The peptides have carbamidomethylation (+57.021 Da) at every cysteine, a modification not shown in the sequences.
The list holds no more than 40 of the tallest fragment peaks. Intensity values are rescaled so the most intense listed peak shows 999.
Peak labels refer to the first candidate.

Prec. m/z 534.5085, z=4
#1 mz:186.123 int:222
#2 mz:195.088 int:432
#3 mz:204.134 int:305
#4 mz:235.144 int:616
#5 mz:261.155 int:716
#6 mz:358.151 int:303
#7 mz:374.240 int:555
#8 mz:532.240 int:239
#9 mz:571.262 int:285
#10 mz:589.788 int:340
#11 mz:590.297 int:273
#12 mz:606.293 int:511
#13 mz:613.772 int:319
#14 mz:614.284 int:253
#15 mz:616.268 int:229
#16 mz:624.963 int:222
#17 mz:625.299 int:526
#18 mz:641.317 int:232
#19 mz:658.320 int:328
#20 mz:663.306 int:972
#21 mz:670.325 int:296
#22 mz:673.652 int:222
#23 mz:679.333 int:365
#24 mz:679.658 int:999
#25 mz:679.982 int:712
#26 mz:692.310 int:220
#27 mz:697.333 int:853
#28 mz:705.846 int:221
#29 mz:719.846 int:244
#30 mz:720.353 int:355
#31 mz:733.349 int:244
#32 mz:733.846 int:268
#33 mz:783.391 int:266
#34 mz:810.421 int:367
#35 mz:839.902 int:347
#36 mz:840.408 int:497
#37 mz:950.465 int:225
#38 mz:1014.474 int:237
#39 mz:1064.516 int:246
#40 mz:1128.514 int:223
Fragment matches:
204.134  y2 +GK
261.155  y3 +G
374.240  y4 +L
697.333  y6 +YC
810.421  y7 +I
1014.474  y9 +GM(ox)
1128.514  y10 +N
733.349  y13++ +ISH
839.902  y15++ +NV
624.963  y17+++ +GH
571.262  b5
670.325  b6 +V
589.788  b11++
663.306  b12++ +M(ox)
719.846  b13++ +I
186.123  y2-H2O
1064.516  y10-CH4SO
235.144  a2
195.088  GH internal
358.151  YGH internal
720.353  b13++ 13C
733.846  y13++ 13C
840.408  y15++ 13C
Candidate sequences: {"VYGHNVISHNGM(ox)IYCLGGK": 0.99}
Modifications: oxidation on M12 | Calculated mass: 2134.0088 Da | Explained intensity: 60% | Backbone bonds with an ion: 12 of 18 | Protein match: Kelch-like protein 41 (Klhl41, A2AUC9) | Taxon: Mus musculus | Neutral mass: 2134.005 Da | Residues the ladder does not order: V1-Y2, G3-H4, I7-H9, Y14-C15, G18-K19

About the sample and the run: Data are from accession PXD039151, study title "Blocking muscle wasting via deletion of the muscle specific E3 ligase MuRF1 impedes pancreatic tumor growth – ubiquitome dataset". Origin (species): Mus musculus. Conditions of this sample: material: tibialis anterior muscle (pooled); extract: diGly (K-ε-GG) ubiquitin remnant peptide enrichment. Proteolytic enzyme: trypsin. The instrument was Orbitrap Fusion Lumos, and the fragmentation method was HCD.